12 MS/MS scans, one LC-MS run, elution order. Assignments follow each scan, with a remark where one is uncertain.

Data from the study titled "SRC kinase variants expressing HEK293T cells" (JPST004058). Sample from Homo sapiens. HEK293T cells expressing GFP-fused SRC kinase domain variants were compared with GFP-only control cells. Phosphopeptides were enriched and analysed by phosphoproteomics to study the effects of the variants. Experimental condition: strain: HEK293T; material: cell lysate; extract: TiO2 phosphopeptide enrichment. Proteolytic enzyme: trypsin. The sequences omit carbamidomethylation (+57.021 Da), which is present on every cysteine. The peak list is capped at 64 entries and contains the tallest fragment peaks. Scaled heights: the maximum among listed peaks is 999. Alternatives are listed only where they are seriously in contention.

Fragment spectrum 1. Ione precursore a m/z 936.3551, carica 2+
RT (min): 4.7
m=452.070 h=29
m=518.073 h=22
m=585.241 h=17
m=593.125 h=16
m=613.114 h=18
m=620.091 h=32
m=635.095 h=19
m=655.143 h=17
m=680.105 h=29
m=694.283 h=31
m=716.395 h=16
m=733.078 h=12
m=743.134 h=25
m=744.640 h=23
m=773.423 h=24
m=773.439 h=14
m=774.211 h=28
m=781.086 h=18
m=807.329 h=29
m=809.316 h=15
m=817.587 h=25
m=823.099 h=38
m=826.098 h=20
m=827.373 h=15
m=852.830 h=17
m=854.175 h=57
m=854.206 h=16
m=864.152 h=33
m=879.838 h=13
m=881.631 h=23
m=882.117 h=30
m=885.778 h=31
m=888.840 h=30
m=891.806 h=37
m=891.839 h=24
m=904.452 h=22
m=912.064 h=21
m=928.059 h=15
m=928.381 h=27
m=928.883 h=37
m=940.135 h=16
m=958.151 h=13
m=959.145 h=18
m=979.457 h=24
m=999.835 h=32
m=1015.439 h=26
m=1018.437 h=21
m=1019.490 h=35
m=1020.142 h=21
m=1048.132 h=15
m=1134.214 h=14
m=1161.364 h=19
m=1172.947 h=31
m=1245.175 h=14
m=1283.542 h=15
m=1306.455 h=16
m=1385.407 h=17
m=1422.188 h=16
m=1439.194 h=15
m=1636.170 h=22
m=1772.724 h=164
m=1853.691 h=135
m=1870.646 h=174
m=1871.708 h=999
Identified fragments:
* 585.241 = y10^2
* 716.395 = y6
* 773.423 = y7
* 1283.542 = y11
* 1385.407 = b12
Proposed sequence: DDNEDNS[+79.9663]NDGTQPSKR
Confidence: fairly confident, 90%
Molecular formula: C67H107N24O37P
Precursor mass error: -0.5 ppm
Observed mass: 1870.696 Da
Order taken from the database: D1-D5, S7-D9, T11-Q12, P13-R16

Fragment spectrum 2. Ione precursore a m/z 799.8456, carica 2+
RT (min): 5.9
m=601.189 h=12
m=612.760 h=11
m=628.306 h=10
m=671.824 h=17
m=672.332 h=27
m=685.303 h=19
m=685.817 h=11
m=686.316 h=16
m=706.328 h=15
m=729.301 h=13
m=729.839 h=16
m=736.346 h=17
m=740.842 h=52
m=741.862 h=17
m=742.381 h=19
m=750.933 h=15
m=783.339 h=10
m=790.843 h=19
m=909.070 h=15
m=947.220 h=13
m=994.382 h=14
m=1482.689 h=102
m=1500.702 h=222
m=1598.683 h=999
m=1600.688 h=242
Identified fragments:
* 628.306 = y13-H3PO4^2
* 671.824 = y14-H3PO4^2
* 685.303 = b7
* 790.843 = p-H2O^2
* 1598.683 = p
Proposed sequence: ASSHSSQTQGGGS[+79.9663]VTK
Confidence: doubtful, 25%
Also possible: ASSHSSQTQGGGSVT[+79.9663]K - doubtful, 10%; ASSHS[+79.9663]SQTQGGGSVTK - doubtful, 10%; ASSHSS[+79.9663]QTQGGGSVTK - doubtful, 5%; other - tentative, 50%
Same sequence; the site is what is uncertain.
Observed mass: 1597.677 Da

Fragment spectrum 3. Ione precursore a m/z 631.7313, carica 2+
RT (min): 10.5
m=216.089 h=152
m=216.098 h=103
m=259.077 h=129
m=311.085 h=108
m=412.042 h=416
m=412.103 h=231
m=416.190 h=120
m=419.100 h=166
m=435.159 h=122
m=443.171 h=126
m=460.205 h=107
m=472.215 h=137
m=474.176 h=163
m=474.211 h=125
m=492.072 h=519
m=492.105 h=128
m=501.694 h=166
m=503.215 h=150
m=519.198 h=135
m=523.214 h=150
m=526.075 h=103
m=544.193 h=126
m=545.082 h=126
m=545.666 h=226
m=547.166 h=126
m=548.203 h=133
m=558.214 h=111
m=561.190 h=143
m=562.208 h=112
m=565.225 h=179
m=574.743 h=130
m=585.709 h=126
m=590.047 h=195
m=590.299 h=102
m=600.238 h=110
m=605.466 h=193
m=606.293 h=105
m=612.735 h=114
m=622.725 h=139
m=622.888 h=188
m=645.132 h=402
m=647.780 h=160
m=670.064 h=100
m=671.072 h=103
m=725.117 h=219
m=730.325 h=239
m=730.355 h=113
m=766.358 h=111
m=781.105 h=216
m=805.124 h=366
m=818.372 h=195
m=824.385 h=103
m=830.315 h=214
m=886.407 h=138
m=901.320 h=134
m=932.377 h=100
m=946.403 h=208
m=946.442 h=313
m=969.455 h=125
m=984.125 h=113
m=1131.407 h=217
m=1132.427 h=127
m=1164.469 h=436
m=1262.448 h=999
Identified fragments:
* 416.190 = y8-H3PO4^2
* 435.159 = b4
* 561.190 = b6-H3PO4
* 622.725 = p-H2O^2
* 730.325 = y7-H3PO4
* 946.403 = y9-H3PO4
* 1131.407 = y10
* 1262.448 = p
Proposed sequence: MSDTGS[+79.9663]PGM[+15.9949]QR
Confidence: fairly confident, 85%
Also possible: other - doubtful, 15%
Molecular formula: C44H76N15O22PS2
Precursor mass error: +1.0 ppm
Observed mass: 1261.448 Da
Order taken from the database: S2-T4, G5-R11

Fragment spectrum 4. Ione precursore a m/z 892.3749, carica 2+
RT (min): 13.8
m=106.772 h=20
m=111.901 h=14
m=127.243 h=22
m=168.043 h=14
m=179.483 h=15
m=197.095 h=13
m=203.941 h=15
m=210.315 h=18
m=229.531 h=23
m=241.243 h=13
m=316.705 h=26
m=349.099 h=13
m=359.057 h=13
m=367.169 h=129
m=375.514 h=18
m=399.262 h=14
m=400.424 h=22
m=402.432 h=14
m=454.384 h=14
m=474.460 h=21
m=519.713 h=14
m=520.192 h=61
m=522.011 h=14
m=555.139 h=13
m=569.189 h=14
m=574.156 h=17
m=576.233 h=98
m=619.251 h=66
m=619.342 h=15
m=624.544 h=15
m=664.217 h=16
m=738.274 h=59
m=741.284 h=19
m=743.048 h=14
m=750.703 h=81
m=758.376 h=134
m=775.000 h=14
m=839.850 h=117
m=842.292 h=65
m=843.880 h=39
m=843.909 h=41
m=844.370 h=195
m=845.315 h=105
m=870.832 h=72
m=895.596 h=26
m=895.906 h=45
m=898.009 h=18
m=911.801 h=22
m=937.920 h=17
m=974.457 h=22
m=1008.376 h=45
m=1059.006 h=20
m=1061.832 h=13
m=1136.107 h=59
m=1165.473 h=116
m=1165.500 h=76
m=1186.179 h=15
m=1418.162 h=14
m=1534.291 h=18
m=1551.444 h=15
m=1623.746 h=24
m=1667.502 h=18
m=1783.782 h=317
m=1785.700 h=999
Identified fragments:
* 520.192 = b5
* 619.251 = b6
* 758.376 = y6
* 1008.376 = b9-H2O
* 1165.500 = y9
Proposed sequence: TEDSSVPET[+79.9663]PDNERK
Confidence: tentative, 60%
Also possible: other - tentative, 40%
Observed mass: 1782.735 Da

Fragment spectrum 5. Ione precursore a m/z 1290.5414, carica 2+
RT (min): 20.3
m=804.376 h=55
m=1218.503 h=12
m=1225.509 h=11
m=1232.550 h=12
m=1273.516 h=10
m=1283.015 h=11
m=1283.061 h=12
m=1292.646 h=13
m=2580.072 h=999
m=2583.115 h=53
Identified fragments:
* 804.376 = y8
* 2580.072 = p
Proposed sequence: QENSSNSS[+79.9663]PAPEPNSAVPSDGTEAK
Confidence: doubtful, 25%
Also possible: QENSSNSSPAPEPNS[+79.9663]AVPSDGTEAK - doubtful, 20%; QENSSNS[+79.9663]SPAPEPNSAVPSDGTEAK - doubtful, 5%; other - tentative, 50%
Same sequence; the site is what is uncertain.
Observed mass: 2579.068 Da

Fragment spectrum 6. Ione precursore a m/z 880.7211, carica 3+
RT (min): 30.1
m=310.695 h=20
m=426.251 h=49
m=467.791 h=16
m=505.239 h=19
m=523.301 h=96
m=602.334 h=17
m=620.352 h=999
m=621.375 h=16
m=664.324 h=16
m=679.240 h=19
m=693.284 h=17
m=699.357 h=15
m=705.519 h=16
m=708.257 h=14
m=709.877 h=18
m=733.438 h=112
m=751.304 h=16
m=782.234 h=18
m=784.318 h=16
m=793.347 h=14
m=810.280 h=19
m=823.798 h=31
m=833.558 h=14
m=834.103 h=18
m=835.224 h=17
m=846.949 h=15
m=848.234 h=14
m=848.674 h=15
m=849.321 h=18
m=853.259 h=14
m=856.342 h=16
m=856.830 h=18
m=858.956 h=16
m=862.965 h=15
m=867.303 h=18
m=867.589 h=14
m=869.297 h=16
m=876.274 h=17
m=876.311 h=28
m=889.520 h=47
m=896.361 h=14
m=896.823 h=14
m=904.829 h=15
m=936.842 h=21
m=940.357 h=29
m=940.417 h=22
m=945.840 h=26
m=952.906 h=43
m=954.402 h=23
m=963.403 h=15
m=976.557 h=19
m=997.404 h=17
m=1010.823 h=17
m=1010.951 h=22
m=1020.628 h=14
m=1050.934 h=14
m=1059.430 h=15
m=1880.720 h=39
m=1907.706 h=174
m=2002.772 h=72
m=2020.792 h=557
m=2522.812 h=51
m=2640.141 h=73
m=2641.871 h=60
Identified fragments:
* 426.251 = y4
* 523.301 = y5
* 620.352 = y6
* 679.240 = b12^2
* 733.438 = y7
* 823.798 = b15-H2O^2
* 867.303 = b16-H2O^2
* 876.311 = b16^2
* 889.520 = y9
* 904.829 = b17^2
* 945.840 = b18-NH3^2
* 976.557 = y10
* 1059.430 = b20^2
* 1907.706 = b18
* 2002.772 = b19-H2O
* 2020.792 = b19
* 2640.141 = p
Proposed sequence: HAASY[+79.9663]SSDSENQGSYSGVIPPPPGR
Confidence: fairly confident, 85%
Also possible: other - doubtful, 15%
Molecular formula: C109H163N32O43P
Precursor mass error: +4.7 ppm
Observed mass: 2639.141 Da
Order taken from the database: H1-Q12, G13-Y15, P22-R25

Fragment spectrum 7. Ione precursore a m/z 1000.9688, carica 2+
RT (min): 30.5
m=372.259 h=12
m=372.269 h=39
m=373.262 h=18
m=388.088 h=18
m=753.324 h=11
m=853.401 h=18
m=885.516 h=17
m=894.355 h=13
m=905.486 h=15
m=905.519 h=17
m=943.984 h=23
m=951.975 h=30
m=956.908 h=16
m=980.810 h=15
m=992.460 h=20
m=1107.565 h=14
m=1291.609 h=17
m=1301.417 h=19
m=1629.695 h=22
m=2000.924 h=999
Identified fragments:
* 372.259 = y3
* 894.355 = b8
* 905.519 = y8
* 951.975 = p-H3PO4^2
* 992.460 = p-NH3^2
* 1107.565 = y10
* 1291.609 = y12-H3PO4
* 2000.924 = p
Proposed sequence: VVEAVNS[+79.9663]DSDSEFGIPKK
Confidence: tentative, 60%
Also possible: other - tentative, 40%
Observed mass: 1999.923 Da

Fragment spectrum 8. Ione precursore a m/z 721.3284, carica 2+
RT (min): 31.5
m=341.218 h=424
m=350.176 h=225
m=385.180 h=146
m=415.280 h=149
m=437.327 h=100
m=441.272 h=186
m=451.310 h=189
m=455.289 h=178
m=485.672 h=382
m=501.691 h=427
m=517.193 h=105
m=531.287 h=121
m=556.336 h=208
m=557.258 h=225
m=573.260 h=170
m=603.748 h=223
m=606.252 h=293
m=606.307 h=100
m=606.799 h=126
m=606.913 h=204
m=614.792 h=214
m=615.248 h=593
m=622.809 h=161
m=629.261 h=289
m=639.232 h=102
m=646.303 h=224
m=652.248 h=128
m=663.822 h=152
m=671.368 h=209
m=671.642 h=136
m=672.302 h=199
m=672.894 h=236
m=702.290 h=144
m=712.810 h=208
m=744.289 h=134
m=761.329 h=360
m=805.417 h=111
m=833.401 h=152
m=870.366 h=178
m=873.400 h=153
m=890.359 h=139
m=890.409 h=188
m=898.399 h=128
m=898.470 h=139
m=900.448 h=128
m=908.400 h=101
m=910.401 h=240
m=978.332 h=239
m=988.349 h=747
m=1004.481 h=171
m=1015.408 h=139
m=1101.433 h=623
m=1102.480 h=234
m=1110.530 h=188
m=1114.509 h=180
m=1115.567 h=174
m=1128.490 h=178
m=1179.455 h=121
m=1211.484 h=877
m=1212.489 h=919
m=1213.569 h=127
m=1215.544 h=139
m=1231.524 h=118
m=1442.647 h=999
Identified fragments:
* 341.218 = b3
* 485.672 = y8-H2O^2
* 531.287 = y5-H3PO4
* 606.252 = y10-H2O^2
* 615.248 = y10^2
* 622.809 = y11-H3PO4^2
* 629.261 = y5
* 646.303 = y6-H3PO4
* 712.810 = p-NH3^2
* 744.289 = y6
* 761.329 = y7-H3PO4
* 890.359 = y8-H3PO4
* 900.448 = b8
* 988.349 = y8
* 1101.433 = y9
* 1110.530 = b10-H2O
* 1211.484 = y10-H2O
* 1212.489 = y10-NH3
Proposed sequence: VLQLEDDSLDS[+79.9663]K
Confidence: tentative, 60%
Also possible: VLQLEDDS[+79.9663]LDSK - doubtful, 35%
Same sequence; the site is what is uncertain.
Observed mass: 1440.642 Da

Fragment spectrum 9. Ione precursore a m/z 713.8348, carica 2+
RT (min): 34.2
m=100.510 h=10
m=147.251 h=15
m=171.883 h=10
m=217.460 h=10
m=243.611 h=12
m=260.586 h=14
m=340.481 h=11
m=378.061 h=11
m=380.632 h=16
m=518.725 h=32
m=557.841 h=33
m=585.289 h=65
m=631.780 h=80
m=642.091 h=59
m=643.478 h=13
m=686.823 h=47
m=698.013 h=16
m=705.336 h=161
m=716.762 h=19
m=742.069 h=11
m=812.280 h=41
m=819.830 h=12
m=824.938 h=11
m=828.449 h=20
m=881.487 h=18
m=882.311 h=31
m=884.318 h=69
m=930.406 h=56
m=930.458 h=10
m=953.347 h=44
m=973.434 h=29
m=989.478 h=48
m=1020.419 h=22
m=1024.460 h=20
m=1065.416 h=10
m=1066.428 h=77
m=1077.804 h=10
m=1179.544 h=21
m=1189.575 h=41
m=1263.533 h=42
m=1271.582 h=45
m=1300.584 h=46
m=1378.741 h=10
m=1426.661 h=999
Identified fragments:
* 631.780 = b11-H2O^2
* 882.311 = b7
* 953.347 = b8
* 1066.428 = b9
* 1271.582 = y11-H2O
* 1426.661 = p
Proposed sequence: HTAEEY[+79.9663]AALLTK
Confidence: fairly confident, 85%
Also possible: other - doubtful, 15%
Molecular formula: C60H96N15O23P
Precursor mass error: +0.7 ppm
Observed mass: 1425.655 Da
Order taken from the database: H1-A7, L10-K12

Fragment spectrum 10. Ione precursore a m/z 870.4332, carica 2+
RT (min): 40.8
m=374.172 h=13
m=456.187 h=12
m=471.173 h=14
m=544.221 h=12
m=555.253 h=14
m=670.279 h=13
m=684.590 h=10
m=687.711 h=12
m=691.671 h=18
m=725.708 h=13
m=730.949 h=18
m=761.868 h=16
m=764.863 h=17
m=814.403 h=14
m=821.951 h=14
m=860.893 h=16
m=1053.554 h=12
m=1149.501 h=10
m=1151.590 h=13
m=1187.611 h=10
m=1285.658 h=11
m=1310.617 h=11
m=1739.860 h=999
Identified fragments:
* 456.187 = b3
* 555.253 = b4
* 670.279 = b5
* 761.868 = b12^2
* 1053.554 = y9-NH3
* 1310.617 = b10
Proposed sequence: LVY[+79.9663]VDLLREEPDAK
Confidence: fairly confident, 90%
Molecular formula: C75H123N18O27P
Precursor mass error: -1.4 ppm
Observed mass: 1738.852 Da
Order taken from the database: L1-Y3, L6-E10, P11-D12, A13-K14

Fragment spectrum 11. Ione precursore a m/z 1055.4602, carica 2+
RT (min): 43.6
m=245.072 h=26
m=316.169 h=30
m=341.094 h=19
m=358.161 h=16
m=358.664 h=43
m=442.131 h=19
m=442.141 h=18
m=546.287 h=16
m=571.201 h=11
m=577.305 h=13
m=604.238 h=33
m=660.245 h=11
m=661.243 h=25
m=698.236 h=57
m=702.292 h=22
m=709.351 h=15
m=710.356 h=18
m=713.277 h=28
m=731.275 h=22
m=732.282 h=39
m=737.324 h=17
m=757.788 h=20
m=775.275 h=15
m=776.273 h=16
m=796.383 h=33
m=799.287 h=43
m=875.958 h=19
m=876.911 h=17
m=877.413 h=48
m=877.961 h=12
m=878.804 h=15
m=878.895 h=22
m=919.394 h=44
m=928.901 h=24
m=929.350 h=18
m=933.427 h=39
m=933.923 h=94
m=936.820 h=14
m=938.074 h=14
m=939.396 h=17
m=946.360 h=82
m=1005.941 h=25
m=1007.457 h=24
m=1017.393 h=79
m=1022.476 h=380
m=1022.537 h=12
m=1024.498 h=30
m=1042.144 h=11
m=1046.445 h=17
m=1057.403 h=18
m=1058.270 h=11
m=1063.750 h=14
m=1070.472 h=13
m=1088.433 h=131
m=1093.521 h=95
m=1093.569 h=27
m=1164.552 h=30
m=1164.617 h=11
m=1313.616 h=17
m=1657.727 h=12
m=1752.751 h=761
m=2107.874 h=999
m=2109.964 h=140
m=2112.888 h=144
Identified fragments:
* 245.072 = b2
* 358.161 = b3
* 546.287 = y4
* 660.245 = internal PY[+79.9663]TFA
* 698.236 = b5
* 709.351 = y5
* 731.275 = internal PY[+79.9663]TFAA
* 796.383 = y6
* 799.287 = b6
* 933.427 = y15^2
* 946.360 = b7
* 1017.393 = b8
* 1022.476 = y8
* 1046.445 = p-H2O^2
* 1088.433 = b9
* 1093.521 = y9
* 1164.552 = y10
* 1752.751 = y14
Proposed sequence: DELPY[+79.9663]TFAAPESYEELR
Confidence: confident, 99%
Molecular formula: C92H133N20O35P
Precursor mass error: +3.7 ppm
Observed mass: 2108.906 Da
Order taken from the database: D1-E2, P4-Y5, P10-E11, E14-R17

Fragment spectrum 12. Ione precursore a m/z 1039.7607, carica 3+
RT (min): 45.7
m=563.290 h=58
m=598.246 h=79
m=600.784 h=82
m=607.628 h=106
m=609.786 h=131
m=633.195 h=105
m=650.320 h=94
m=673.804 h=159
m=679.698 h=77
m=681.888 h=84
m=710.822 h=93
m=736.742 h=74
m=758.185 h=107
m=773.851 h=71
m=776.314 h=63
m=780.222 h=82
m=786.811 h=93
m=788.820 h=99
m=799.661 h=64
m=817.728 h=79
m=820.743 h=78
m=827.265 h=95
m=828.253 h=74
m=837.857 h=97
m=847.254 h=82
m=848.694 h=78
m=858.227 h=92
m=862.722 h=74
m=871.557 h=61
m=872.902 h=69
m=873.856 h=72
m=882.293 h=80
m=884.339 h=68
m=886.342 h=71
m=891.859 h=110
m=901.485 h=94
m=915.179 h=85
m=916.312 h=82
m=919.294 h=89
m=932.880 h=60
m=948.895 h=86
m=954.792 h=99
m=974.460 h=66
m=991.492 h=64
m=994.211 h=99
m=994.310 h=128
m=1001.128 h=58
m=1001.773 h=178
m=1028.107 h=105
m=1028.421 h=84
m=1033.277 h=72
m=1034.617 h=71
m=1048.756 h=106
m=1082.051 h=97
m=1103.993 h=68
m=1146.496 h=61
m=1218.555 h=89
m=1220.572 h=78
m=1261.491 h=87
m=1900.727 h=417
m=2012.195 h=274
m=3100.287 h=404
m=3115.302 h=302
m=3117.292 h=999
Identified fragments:
* 673.804 = y12^2
* 1900.727 = b18
* 3117.292 = p
Proposed sequence: AIGSGESET[+79.9663]PPST[+79.9663]PTAQEPSSSGGFEFFR
Confidence: doubtful, 10%
Also possible: AIGSGES[+79.9663]ET[+79.9663]PPSTPTAQEPSSSGGFEFFR - doubtful, 5%; AIGS[+79.9663]GESET[+79.9663]PPSTPTAQEPSSSGGFEFFR - doubtful, 5%; S[+79.9663]SGANTSKDRPHASGTDGDESEEDPPEHK - doubtful, 5%; other - leaning, 75%
Observed mass: 3116.260 Da